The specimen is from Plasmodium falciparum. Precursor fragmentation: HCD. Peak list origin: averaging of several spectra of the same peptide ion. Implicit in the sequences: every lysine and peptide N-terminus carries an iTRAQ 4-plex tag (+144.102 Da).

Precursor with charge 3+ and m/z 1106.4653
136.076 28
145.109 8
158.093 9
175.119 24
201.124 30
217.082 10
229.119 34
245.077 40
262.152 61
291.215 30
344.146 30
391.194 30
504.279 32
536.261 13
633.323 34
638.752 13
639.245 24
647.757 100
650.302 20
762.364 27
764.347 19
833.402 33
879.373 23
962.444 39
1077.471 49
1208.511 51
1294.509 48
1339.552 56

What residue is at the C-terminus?
The residue is arginine (R).

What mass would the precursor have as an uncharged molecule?
(m/z − 1.00728) × 3 = 3316.374 Da.

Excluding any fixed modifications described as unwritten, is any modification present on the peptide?
No modification to report.

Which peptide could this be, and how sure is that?
YNNNNDDDNAIDIDEVMMDEAEELESR
ID confidence: 99%

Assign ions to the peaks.
175.119: y1
262.152: y2
391.194: y3
504.279: y4
633.323: y5
762.364: y6
833.402: y7
962.444: y8
1077.471: y9
1208.511: y10
1339.552: y11
536.261: b3
650.302: b4
764.347: b5
879.373: b6
1294.509: b10
158.093: y1-NH3
201.124: internal ID-CO
217.082: internal ES
229.119: internal ID
245.077: internal DE
344.146: internal DID
136.076: Y immonium
145.109: intact tag

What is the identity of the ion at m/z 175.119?
The peak at m/z 175.119 is y1: the last residue (R), charge 1+.

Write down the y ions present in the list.
y1, y2, y3, y4, y5, y6, y7, y8, y9, y10 and y11.

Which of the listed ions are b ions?
b3, b4, b5, b6 and b10.